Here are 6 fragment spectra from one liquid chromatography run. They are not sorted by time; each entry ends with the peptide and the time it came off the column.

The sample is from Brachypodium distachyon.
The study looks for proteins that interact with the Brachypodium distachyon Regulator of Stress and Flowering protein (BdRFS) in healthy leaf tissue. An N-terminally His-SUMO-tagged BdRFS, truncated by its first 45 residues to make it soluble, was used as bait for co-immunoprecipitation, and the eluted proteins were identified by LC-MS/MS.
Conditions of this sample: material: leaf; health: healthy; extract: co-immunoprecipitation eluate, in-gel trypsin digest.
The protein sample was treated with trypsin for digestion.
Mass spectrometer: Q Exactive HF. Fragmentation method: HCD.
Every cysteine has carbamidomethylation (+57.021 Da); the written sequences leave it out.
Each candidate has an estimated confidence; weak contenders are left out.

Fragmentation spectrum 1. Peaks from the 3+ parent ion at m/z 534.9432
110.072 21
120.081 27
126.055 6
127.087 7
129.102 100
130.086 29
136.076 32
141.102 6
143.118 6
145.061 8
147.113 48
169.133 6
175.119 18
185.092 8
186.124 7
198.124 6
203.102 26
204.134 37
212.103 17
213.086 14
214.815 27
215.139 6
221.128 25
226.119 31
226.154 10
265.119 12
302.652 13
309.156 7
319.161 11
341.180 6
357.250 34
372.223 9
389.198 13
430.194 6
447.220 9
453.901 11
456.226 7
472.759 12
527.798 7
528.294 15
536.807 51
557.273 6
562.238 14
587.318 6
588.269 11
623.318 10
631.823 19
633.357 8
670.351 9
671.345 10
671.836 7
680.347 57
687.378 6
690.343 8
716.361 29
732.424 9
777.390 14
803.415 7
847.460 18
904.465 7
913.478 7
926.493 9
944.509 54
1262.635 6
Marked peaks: 120.081 is imm F, 129.102 is y1-H2O, 130.086 is y1-NH3, 145.061 is b2, 147.113 is y1, 186.124 is y2-H2O, 204.134 is y2, 226.119 is b3-H2O, 309.156 is int PPN, 319.161 is y3, 341.180 is b4, 430.194 is y4-NH3, 447.220 is y4, 453.901 is y12³⁺, 456.226 is int PPNF, 557.273 is int PPNFT, 562.238 is y5, 623.318 is y11-NH3²⁺, 631.823 is y11²⁺, 670.351 is int PPNFTL, 671.345 is y12-H2O²⁺, 671.836 is y12-NH3²⁺, 680.347 is y12²⁺, 690.343 is y6, 803.415 is y7, 904.465 is y8, 913.478 is b9, 1262.635 is y11
Top hit: GSVPPNFTLKDQDGK, 0.99
Elution time: 11.2 minutes

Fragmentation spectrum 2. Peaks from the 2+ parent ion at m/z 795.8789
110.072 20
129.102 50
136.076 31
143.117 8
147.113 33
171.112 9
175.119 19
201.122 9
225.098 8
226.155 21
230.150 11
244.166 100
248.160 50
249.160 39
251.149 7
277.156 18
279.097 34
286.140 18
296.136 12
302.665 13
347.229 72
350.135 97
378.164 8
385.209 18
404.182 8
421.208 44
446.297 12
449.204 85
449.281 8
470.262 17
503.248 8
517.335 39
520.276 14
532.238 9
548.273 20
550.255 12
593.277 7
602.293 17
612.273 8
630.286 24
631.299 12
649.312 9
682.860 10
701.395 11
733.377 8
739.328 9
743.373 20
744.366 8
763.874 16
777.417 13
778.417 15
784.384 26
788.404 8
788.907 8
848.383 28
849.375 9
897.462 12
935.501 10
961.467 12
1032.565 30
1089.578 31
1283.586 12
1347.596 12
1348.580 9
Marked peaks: 110.072 is imm H, 129.102 is y1-H2O, 136.076 is imm Y, 147.113 is y1, 226.155 is y2-H2O, 244.166 is y2, 249.160 is a2, 277.156 is b2, 470.262 is y4, 593.277 is y11²⁺, 602.293 is a5, 612.273 is b5-H2O, 630.286 is b5, 739.328 is y13²⁺, 743.373 is b6, 763.874 is precursor-CH4SO²⁺, 784.384 is y8-CH4SO, 848.383 is y8, 897.462 is y9-CH4SO, 961.467 is y9, 1283.586 is b12-CH4SO, 1347.596 is b12
Top hit: IYESHIGM(+15.99)SSPEPK, 0.99
Elution time: 6.8 minutes

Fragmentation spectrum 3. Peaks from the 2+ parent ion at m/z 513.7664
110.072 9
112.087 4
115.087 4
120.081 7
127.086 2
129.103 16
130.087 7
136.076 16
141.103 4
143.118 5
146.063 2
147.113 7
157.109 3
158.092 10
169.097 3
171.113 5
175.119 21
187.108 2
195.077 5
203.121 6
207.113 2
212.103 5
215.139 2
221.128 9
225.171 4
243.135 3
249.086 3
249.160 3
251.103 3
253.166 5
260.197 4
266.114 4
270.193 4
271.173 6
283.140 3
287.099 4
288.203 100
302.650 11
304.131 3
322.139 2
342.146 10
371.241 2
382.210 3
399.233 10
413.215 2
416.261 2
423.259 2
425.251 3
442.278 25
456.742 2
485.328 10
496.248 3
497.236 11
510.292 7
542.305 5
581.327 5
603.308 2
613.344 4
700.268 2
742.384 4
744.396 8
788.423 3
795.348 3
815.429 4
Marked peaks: 129.103 is y1-H2O, 130.087 is y1-NH3, 136.076 is imm Y, 147.113 is y1, 195.077 is b2-NH3, 212.103 is b2, 260.197 is y2, 266.114 is b3-NH3, 283.140 is b3, 423.259 is y3, 456.742 is y8²⁺, 510.292 is y4, 581.327 is y5, 744.396 is y6, 815.429 is y7
Top hit: NPAYASYIK, 0.99
Elution time: 13.1 minutes

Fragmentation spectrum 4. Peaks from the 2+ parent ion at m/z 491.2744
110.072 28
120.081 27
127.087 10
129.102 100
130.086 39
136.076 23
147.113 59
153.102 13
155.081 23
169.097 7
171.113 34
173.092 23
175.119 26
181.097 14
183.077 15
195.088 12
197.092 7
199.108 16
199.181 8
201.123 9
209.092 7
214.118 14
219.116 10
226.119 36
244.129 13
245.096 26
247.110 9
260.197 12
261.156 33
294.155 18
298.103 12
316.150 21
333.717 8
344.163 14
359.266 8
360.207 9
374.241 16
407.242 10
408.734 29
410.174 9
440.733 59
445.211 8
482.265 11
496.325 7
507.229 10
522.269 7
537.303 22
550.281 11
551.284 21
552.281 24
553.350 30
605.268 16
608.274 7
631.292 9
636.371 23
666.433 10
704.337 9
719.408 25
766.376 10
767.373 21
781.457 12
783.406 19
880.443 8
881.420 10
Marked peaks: 110.072 is imm H, 129.102 is y1-H2O, 130.086 is y1-NH3, 147.113 is y1, 173.092 is a2, 183.077 is b2-H2O, 260.197 is y2, 294.155 is int GHV, 298.103 is b3-H2O, 333.717 is y6²⁺, 359.266 is y3, 407.242 is int LGHV, 482.265 is precursor-H2O²⁺, 496.325 is y4, 553.350 is y5, 605.268 is b6-H2O, 666.433 is y6, 704.337 is b7-H2O, 781.457 is y7
Top hit: EADLGHVLK, 0.99
Likely also present: TPM(+15.99)VYLNK [z=2] - 199.108 is b2, 261.156 is y2, 374.241 is y3, 445.211 is b4, 537.303 is y4, 608.274 is b5, 636.371 is y5, 783.406 is y6
Elution time: 8.7 minutes

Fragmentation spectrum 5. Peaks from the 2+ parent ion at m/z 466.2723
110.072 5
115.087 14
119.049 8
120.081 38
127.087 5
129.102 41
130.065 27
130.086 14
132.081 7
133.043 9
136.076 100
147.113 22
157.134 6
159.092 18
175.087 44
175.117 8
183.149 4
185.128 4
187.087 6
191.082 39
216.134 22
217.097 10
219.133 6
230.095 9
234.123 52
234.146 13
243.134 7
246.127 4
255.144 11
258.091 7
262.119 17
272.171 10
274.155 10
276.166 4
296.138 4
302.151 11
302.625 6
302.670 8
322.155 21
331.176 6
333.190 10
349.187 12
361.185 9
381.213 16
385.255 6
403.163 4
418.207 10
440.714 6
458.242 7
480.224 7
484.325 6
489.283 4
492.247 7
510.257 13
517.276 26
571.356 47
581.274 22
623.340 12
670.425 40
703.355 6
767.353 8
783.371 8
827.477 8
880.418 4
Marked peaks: 120.081 is imm F, 175.117 is y1, 234.123 is a2, 255.144 is y2-NH3, 262.119 is b2, 272.171 is y2, 333.190 is a3, 361.185 is b3, 385.255 is y3, 484.325 is y4, 571.356 is y5, 670.425 is y6
Top hit: NFVSVIPR, 0.99
Elution time: 19.5 minutes

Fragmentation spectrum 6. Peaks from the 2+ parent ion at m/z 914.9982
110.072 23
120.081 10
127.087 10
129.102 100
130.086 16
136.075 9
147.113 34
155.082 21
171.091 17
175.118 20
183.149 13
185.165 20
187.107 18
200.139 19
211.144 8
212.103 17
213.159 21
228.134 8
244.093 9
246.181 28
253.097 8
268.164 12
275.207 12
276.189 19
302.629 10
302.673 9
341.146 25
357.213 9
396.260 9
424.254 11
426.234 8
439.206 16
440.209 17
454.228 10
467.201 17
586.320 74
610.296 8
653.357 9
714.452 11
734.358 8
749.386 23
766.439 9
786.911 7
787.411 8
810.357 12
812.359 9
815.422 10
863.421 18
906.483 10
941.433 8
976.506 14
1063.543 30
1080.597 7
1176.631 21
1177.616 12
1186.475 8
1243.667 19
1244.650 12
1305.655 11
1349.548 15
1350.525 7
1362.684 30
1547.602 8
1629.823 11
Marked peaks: 127.087 is int GP-CO, 129.102 is y1-H2O, 130.086 is y1-NH3, 136.075 is imm Y, 147.113 is y1, 155.082 is int GP, 183.149 is int PL-CO, 200.139 is b2, 211.144 is int PL, 212.103 is int PN, 228.134 is int LN, 244.093 is int NE, 246.181 is y2, 268.164 is int GPL, 341.146 is int PNE, 357.213 is y3-H2O, 396.260 is int KGPL, 440.209 is int PNEV, 586.320 is y5, 653.357 is b7, 749.386 is y6, 766.439 is b8, 786.911 is y14²⁺, 787.411 is y14²⁺ iso1, 815.422 is y15²⁺, 863.421 is y7, 906.483 is precursor-NH3²⁺, 976.506 is y8, 1063.543 is y9, 1080.597 is b11, 1176.631 is y10, 1243.667 is b12, 1305.655 is y11, 1362.684 is y12, 1629.823 is y15
Top hit: AKGPLGELSLNYPNEVK, 0.99
Elution time: 21.8 minutes